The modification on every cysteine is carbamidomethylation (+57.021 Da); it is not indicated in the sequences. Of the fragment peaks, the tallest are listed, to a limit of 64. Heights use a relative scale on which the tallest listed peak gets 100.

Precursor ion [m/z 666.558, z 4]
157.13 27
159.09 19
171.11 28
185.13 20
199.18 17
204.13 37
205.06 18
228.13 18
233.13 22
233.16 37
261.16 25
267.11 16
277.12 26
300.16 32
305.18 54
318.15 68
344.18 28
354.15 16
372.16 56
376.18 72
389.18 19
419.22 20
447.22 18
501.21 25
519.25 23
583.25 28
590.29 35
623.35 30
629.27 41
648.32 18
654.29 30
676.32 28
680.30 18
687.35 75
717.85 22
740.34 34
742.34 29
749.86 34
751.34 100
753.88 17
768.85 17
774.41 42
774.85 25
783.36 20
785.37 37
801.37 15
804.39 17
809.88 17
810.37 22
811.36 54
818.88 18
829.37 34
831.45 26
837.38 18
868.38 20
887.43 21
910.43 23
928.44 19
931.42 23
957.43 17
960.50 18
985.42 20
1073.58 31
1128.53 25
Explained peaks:
344.18: a3
354.15: b3-H2O
372.16: b3
376.18: y7++
501.21: b4
519.25: y5-CH4SO
583.25: y5
590.29: y6-CH4SO
629.27: b5
654.29: y6
687.35: y7-CH4SO
742.34: b6
751.34: y7
809.88: b15-H2O++
810.37: y22+++
811.36: b7-H2O
818.88: b15++
829.37: b7
868.38: y16++
910.43: b8-H2O
928.44: b8
Ranking:
  AYHEQLSVAEITNASFEPASMM(+15.99)AK and a sodium ion in place of a proton (+21.982 Da), position not fixed by the fragments [25%]
  AYHEQLSVAEITNASFEPASM(+15.99)MAK with a sodium ion in place of a proton (+21.982 Da) (unlocalised) [10%]
  none of these [65%]

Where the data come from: Digestion protease: trypsin. MS used: Q Exactive.